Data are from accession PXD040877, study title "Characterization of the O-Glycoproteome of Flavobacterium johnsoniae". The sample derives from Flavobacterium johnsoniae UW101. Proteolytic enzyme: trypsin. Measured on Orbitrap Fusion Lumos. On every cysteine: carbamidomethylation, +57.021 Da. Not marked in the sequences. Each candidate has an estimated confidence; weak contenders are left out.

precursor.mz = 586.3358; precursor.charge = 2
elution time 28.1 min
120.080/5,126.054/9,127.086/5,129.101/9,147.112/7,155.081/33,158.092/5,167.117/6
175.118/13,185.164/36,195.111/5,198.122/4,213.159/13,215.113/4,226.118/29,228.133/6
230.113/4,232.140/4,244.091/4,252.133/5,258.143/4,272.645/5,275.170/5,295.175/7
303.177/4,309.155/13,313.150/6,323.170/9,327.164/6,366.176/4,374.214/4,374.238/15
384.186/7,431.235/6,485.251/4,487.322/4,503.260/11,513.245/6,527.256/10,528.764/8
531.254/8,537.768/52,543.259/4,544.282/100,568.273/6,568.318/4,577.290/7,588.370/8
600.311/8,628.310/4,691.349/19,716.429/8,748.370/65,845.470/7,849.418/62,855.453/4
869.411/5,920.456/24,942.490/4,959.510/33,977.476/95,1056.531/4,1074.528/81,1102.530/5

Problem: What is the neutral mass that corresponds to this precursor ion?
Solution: M = (m/z − 1.00728) × 2 = 1170.657 Da.

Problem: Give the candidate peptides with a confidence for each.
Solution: VLNEQTIVQK (0.99)

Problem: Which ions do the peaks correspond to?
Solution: 129.101 (y1-H2O); 147.112 (y1); 185.164 (a2); 213.159 (b2); 258.143 (y2-NH3); 275.170 (y2); 374.238 (y3); 487.322 (y4); 588.370 (y5); 716.429 (y6); 845.470 (y7); 942.490 (y8-NH3); 959.510 (y8)